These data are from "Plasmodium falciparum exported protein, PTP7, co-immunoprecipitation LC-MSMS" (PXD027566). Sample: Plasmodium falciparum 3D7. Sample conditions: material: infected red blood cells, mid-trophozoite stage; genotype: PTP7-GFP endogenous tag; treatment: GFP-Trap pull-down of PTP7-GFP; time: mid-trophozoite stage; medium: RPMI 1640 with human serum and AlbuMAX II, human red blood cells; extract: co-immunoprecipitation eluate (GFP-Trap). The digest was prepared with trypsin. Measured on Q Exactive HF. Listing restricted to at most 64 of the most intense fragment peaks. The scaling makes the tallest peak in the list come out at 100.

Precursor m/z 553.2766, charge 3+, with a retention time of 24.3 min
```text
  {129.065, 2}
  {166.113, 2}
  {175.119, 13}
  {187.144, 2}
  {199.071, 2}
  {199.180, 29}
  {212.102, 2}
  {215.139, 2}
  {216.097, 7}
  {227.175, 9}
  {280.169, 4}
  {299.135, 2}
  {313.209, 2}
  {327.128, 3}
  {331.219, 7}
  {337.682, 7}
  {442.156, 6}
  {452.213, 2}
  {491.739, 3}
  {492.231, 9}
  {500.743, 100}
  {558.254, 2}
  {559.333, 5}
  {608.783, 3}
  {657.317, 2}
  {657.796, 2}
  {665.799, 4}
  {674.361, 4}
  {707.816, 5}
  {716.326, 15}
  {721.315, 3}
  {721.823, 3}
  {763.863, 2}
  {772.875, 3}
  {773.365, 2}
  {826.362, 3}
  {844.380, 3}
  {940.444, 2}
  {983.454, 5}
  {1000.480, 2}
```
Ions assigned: 175.12 is y1 +R | 331.22 is y2 +R | 166.11 is y2(2+) | 559.33 is y4 +VE | 280.17 is y4(2+) | 674.36 is y5 +D | 337.68 is y5(2+) | 452.21 is y7(2+) +ND | 1000.48 is y8 +P | 500.74 is y8(2+) | 558.25 is y9(2+) +D | 608.78 is y10(2+) +T | 665.80 is y11(2+) +N | 716.33 is y12(2+) +T | 772.88 is y13(2+) +L | 227.18 is b2 +IL | 313.21 is y2-H2O | 983.45 is y8-NH3 | 491.74 is y8-H2O(2+) | 492.23 is y8-NH3(2+) | 707.82 is y12-NH3(2+) | 763.86 is y13-H2O(2+) | 199.18 is a2 | 187.14 is internal LT-CO | 212.10 is internal PN | 215.14 is internal LT | 216.10 is internal TN | 327.13 is internal DPN | 442.16 is internal DPND
Top hit: ILTNTDPNDDVERR 99%
PTMs: none; Formula: C67H112N22O27; Precursor error: +0.7 ppm; Explained intensity: 91%; Protein match: Glycophorin-binding protein 130 (GBP130, Q8I6U8); Protein's organism: Plasmodium falciparum